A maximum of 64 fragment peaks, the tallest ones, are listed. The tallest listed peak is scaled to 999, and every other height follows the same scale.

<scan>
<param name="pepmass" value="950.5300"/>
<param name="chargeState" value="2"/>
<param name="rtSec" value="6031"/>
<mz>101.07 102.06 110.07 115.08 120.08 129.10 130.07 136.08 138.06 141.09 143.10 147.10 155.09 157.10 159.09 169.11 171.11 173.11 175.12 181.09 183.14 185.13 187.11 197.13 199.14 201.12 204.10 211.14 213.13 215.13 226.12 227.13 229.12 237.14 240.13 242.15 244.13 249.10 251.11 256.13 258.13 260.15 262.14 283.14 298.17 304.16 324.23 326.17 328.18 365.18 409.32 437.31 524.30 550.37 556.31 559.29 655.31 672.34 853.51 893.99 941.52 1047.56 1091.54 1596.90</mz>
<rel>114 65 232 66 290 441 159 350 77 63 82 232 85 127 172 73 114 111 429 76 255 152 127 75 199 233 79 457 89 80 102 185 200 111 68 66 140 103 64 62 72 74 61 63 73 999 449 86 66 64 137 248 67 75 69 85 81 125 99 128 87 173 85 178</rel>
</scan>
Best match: IPLILSTDIYVPRDER
Reliability: 99%
Modifications: none
Molecular formula: C86H142N22O26
Calculated monoisotopic mass: 1899.0466 Da
Matched intensity: 41%
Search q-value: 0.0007
Neutral mass: 1899.045 Da
Order not shown by the fragments: L5-D8, I9-V11, P12-D14
Explained peaks:
| m/z | ion |
|---|---|
| 102.06 | imm. E |
| 136.08 | imm. Y |
| 175.12 | y1 |
| 211.14 | b2 |
| 304.16 | y2 |
| 324.23 | b3 |
| 409.32 | a4 |
| 437.31 | b4 |
| 655.31 | y5-17 |
| 672.34 | y5 |
| 853.51 | b8 |
| 893.99 | y15^2 |
| 941.52 | parent-18^2 |
| 1047.56 | y8 |
| 1596.90 | b14 |

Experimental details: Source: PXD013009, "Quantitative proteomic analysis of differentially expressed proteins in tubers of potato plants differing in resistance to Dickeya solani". The sample derives from Solanum tuberosum. Sample details: material: tuber tissue. Cleavage enzyme: trypsin. Instrument | Q Exactive.